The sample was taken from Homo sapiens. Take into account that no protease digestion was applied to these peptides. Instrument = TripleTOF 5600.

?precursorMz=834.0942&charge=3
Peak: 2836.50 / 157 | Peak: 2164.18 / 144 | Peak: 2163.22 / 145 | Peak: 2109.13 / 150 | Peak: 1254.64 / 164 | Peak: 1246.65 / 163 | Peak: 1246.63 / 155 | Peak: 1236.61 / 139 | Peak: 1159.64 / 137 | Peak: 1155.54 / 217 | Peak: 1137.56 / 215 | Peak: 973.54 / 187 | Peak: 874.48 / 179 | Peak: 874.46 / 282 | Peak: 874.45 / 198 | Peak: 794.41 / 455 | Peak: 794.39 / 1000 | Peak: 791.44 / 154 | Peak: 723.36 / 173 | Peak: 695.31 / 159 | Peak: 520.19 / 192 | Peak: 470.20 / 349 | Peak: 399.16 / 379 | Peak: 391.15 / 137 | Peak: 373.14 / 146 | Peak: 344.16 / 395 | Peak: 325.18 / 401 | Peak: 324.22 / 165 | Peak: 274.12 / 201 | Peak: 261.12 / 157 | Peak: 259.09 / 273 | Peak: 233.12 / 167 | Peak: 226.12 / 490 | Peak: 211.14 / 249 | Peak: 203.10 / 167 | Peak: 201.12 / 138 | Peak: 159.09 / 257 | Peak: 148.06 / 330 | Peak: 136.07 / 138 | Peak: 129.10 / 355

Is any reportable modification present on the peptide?
Modifications to report: none.

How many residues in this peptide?
Number of residues: 22.

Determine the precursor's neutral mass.
First m/z − 1.00728, then × 3: 2499.261 Da.

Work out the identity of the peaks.
y1 +E (148.06); y4 +GGE (391.15); y5 +E (520.19); y8 +KLL (874.45); y9 +V (973.54); y10 +W (1159.64); y11 +S (1246.63); b4 (470.20); b6 +PQ (695.31); b7 +V (794.39); b10 +PYT (1155.54); b11 +V (1254.64); y2-H2O (259.09); y4-H2O (373.14); b10-H2O (1137.56); b11-H2O (1236.61); internal-PQ (226.12); internal-PY (261.12); internal-SW (274.12); internal-PQV (325.18); internal-PWD (399.16); Y immonium (136.07)

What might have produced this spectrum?
APWDPQVPYTVSWVKLLEGGEE 99%

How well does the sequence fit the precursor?
The theoretical m/z is 834.0847, which gives an error of +11.4 ppm.

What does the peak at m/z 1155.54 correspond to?
That peak, m/z 1155.54, is b10: the first 10 residues (APWDPQVPYT), charge 1+.

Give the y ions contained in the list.
y1, y4, y5, y8, y9, y10 and y11.

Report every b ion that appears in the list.
b4, b6, b7, b10 and b11.